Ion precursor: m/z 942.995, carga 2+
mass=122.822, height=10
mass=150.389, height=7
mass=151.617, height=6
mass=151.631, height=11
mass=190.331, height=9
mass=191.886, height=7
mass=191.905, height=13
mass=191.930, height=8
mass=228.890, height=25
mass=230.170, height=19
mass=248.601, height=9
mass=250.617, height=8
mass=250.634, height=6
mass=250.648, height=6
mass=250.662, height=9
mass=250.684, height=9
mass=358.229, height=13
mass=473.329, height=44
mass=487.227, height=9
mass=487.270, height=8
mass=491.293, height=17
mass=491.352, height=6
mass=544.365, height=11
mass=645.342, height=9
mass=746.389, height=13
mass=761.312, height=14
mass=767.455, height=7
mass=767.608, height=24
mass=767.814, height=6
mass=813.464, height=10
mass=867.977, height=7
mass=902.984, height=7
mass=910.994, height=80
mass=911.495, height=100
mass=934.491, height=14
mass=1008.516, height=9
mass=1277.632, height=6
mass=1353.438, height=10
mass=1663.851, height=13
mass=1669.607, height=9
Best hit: [+229.1629]-QTGETYVGM[+15.9949]EAPK[+229.1629], 0.99
Modifications: a TMT 6/10/11-plex tag on the N-terminus, oxidation on M9 and a TMT 6/10/11-plex tag on K13 | Calculated monoisotopic mass: 1883.9705 Da | Share of listed intensity explained: 51% | From protein: Valine--tRNA ligase (valS, A0AB74ICL7) | Residues: 424-436 | Taxon: Lacticaseibacillus rhamnosus | Neutral mass: 1883.975 Da
Peak identities:
mass=122.822, height=10 = none
mass=150.389, height=7 = none
mass=151.617, height=6 = none
mass=151.631, height=11 = none
mass=190.331, height=9 = none
mass=191.886, height=7 = none
mass=191.905, height=13 = none
mass=191.930, height=8 = none
mass=228.890, height=25 = none
mass=230.170, height=19 = intact tag
mass=248.601, height=9 = none
mass=250.617, height=8 = none
mass=250.634, height=6 = none
mass=250.648, height=6 = none
mass=250.662, height=9 = none
mass=250.684, height=9 = none
mass=358.229, height=13 = b1
mass=473.329, height=44 = y2
mass=487.227, height=9 = none
mass=487.270, height=8 = none
mass=491.293, height=17 = none
mass=491.352, height=6 = none
mass=544.365, height=11 = y3
mass=645.342, height=9 = b4
mass=746.389, height=13 = b5
mass=761.312, height=14 = none
mass=767.455, height=7 = none
mass=767.608, height=24 = none
mass=767.814, height=6 = none
mass=813.464, height=10 = y6-CH4SO
mass=867.977, height=7 = none
mass=902.984, height=7 = none
mass=910.994, height=80 = precursor-CH4SO^2
mass=911.495, height=100 = precursor-CH4SO^2 isotope
mass=934.491, height=14 = none
mass=1008.516, height=9 = b7
mass=1277.632, height=6 = none
mass=1353.438, height=10 = none
mass=1663.851, height=13 = none
mass=1669.607, height=9 = none

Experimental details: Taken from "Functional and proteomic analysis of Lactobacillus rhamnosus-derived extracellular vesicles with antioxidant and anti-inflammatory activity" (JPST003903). Sample source (organism): Lacticaseibacillus rhamnosus. Experimental condition: strain: BS-Pro-8 (KCTC 15876BP); material: bacterial vesicles (extracellular vesicles and cell-derived vesicles, pooled); method: TMT 6-plex, nano-LC C18, Orbitrap Exploris 480; tmt channels: extracellular vesicles and cell-derived vesicles. The digest was prepared with trypsin. The technique used to fragment the peptides was HCD.